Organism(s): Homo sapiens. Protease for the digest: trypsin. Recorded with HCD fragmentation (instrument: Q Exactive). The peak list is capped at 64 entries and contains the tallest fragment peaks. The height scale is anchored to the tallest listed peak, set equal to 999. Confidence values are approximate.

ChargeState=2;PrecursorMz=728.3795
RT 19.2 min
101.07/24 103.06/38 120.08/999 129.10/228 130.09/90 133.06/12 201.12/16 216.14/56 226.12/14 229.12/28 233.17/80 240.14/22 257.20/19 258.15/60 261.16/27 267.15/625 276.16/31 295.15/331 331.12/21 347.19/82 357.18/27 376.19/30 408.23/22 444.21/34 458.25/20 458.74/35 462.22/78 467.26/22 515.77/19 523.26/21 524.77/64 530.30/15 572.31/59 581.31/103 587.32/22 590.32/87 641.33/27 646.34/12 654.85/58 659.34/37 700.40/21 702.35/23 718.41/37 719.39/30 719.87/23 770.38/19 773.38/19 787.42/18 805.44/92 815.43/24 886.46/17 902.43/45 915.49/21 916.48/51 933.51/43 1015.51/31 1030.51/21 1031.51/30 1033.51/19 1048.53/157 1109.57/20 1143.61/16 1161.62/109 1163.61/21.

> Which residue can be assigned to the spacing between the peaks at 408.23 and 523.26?
The two peaks differ by 115.03; this matches aspartate (D), residue mass 115.03.

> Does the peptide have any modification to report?
None to report.

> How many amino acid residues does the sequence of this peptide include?
It contains 12 residues.

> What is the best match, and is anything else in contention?
  FFIDQSKKDAEK (prob. 99%)

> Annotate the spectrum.
m/z 101.07: immonium Q
m/z 120.08: immonium F
m/z 129.10: y1-H2O
m/z 130.09: y1-NH3
m/z 201.12: internal ID-CO
m/z 216.14: internal SK
m/z 229.12: internal ID
m/z 233.17: internal FI-CO
m/z 257.20: internal KK
m/z 258.15: y2-H2O
m/z 261.16: internal FI
m/z 267.15: a2
m/z 276.16: y2
m/z 295.15: b2
m/z 331.12: internal DQS
m/z 347.19: y3
m/z 357.18: internal IDQ
m/z 376.19: internal FID
m/z 408.23: b3
m/z 444.21: y4-H2O
m/z 458.25: y8-H2O²⁺
m/z 458.74: y8-NH3²⁺
m/z 462.22: y4
m/z 467.26: y8²⁺
m/z 515.77: y9-H2O²⁺
m/z 523.26: b4
m/z 524.77: y9²⁺
m/z 572.31: y5-H2O
m/z 581.31: y10²⁺
m/z 590.32: y5
m/z 654.85: y11²⁺
m/z 700.40: y6-H2O
m/z 718.41: y6
m/z 719.87: parent-NH3²⁺
m/z 805.44: y7
m/z 915.49: y8-H2O
m/z 916.48: y8-NH3
m/z 933.51: y8
m/z 1030.51: y9-H2O
m/z 1031.51: y9-NH3
m/z 1048.53: y9
m/z 1109.57: b9
m/z 1143.61: y10-H2O
m/z 1161.62: y10

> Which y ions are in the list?
y2, y3, y4, y5, y6, y7, y8, y9, y10 and y11.

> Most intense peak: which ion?
Assignment for m/z 120.08: immonium F, i.e. the immonium ion of phenylalanine.

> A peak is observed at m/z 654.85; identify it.
The peak at m/z 654.85 is the ion y11²⁺, which here means the last 11 residues (FIDQSKKDAEK), charge 2+.